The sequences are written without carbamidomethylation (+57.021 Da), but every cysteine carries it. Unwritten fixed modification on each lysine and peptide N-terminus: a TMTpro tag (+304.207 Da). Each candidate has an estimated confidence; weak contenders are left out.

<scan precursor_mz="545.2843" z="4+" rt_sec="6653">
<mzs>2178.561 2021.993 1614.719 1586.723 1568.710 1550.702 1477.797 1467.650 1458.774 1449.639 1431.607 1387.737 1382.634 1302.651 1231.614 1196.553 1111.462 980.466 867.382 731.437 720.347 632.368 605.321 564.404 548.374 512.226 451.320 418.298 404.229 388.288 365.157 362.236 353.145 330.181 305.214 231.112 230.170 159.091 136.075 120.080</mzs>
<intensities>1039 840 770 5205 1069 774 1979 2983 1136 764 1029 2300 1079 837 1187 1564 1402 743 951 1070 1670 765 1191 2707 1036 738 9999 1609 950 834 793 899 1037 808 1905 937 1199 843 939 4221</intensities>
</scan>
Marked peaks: nothing assigned
Peptide call: unknown
Precursor neutral mass: 2177.108 Da

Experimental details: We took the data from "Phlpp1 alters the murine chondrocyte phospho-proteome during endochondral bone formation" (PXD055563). Species sampled: Mus musculus. The sample: material: chondrocytes; extract: total protein (unenriched); fraction: 11. Proteins were digested with trypsin. The instrument was Orbitrap Fusion Lumos.